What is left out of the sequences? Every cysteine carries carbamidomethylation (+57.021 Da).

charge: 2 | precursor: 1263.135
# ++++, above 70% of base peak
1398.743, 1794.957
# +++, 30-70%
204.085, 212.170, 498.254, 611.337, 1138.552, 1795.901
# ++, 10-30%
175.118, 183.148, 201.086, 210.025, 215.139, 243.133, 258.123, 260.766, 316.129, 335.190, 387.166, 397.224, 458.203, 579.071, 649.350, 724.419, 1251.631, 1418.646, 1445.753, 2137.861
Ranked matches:
  IAWEACPWLFLGNDQIIYSTK (confidence 0.90)
Theoretical neutral mass: 2524.2461 Da
Matched intensity: 48%
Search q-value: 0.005
Precursor neutral mass: 2524.255 Da
Fragment ions:
1794.957  y15
1138.552  y10
498.254  y4
611.337  y5
387.166  int(AWE)
316.129  int(WE)
458.203  int(AWEA)
335.190  y3
397.224  int(PWL)
258.123  int(AW)
201.086  int(EA)
724.419  y6

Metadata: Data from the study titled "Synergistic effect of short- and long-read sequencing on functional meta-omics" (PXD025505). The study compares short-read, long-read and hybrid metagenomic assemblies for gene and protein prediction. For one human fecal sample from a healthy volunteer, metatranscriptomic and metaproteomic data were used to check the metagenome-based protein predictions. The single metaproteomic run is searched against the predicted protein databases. Sample details: organism: human gut metagenome; material: feces; clinical group: healthy; extract: protein fraction from sequential DNA/RNA/protein extraction, in-gel tryptic digest. The sample was digested using trypsin. Analysis was carried out on Q Exactive HF.